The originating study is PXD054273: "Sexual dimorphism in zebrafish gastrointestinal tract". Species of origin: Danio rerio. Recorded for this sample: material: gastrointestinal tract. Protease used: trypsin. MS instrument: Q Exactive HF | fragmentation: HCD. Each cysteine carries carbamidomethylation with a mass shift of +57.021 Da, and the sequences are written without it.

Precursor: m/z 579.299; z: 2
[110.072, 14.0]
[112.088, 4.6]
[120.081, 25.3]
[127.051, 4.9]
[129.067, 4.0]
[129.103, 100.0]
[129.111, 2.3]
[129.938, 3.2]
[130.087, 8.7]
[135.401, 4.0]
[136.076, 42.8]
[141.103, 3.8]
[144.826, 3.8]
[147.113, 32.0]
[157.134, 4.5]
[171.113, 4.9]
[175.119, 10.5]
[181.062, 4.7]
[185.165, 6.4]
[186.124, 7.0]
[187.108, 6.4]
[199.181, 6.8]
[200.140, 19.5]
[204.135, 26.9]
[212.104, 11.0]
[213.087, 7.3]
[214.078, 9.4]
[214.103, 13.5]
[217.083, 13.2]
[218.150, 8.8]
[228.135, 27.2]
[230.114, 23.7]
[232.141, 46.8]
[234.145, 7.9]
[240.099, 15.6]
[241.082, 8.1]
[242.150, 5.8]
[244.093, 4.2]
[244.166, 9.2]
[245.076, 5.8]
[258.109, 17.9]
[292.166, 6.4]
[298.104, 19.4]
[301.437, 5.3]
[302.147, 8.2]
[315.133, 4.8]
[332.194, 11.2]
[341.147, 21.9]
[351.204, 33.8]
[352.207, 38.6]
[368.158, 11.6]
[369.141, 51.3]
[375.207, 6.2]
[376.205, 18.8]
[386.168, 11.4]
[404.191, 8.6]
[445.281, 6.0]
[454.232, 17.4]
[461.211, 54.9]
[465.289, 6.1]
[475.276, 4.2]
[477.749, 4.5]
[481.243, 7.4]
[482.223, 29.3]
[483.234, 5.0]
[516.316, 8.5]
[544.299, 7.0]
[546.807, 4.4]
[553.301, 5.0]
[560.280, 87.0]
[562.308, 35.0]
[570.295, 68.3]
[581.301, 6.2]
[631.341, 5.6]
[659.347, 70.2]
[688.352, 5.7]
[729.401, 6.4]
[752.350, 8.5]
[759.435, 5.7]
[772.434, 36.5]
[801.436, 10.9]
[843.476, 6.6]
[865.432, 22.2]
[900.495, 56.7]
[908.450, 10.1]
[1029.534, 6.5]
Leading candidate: QEGALVVGGDGR (high)
Monoisotopic mass: 1156.5836 Da
Share of listed intensity explained: 47%
Source protein: Phosphoglucomutase-1 (pgm1, Q7SXW7)
Location: 53-64
Ion assignments: 560.280 y6+, 659.347 y7+, 570.295 prec-H2O++, 900.495 y10+, 461.211 y5+, 369.141 b4-NH3+, 232.141 y2+, 772.434 y8+, 482.223 b5-NH3+, 230.114 a2+, 298.104 b3-NH3+, 258.109 b2+, 240.099 b2-H2O+, 368.158 b4-H2O+, 386.168 b4+, 175.119 y1+, 908.450 b10-H2O+, 404.191 y4+, 241.082 b2-NH3+, 481.243 b5-H2O+, 843.476 y9+, 1029.534 y11+, 581.301 b6-NH3+, 242.150 int GAL, 315.133 b3+, 112.088 imm. R-NH3, 129.067 int GA